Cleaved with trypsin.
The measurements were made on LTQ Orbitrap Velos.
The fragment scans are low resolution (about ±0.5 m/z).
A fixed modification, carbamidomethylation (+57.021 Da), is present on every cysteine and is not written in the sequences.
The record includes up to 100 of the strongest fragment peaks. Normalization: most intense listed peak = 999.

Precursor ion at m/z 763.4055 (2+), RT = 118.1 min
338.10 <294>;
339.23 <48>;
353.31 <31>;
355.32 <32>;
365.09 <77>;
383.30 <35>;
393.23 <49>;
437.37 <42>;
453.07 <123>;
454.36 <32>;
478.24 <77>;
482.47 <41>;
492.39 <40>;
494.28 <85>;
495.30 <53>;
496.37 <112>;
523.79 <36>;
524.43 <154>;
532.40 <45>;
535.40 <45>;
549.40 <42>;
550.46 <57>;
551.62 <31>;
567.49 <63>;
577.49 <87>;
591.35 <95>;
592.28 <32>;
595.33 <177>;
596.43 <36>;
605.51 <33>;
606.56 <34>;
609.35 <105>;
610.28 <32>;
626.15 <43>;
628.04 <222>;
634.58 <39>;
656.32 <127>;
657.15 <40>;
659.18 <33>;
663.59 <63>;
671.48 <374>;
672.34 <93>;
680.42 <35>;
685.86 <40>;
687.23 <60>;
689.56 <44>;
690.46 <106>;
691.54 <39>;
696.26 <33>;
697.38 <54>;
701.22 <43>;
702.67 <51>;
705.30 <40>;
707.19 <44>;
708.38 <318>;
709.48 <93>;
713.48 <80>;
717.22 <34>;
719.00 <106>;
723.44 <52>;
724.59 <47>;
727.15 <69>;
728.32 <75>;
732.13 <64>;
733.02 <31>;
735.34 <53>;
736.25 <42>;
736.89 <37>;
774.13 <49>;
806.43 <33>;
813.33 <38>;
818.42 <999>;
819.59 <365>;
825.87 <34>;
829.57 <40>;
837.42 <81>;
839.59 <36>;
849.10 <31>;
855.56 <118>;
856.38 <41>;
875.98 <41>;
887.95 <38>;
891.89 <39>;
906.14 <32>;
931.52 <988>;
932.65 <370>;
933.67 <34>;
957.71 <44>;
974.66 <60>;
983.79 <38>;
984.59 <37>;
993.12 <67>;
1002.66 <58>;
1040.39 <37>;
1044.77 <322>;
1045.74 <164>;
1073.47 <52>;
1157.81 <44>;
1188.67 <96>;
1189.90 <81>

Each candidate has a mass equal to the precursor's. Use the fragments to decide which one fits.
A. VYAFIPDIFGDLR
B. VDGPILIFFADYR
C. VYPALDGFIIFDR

Option: B; peptide: VDGPILIFFADYR. Matched ions (b and y): 6 for A, 18 for B and 5 for C.

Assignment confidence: very high, 99%
Fragment annotation: y2 at 338.10 | y3 at 453.07 | a5 at 454.36 | y4 at 524.43 | b6-H2O at 577.49 | b6 at 595.33 | b6 13C at 596.43 | y10^2 at 628.04 | y11^2 at 656.32 | y5 at 671.48 | y5 13C at 672.34 | b7-H2O at 690.46 | b7-H2O 13C at 691.54 | b7 at 708.38 | b7 13C at 709.48 | y6 at 818.42 | y6 13C at 819.59 | b8-H2O at 837.42 | b8 at 855.56 | b8 13C at 856.38 | y7 at 931.52 | y7 13C at 932.65 | b9 at 1002.66 | y8 at 1044.77 | y8 13C at 1045.74 | b11 at 1188.67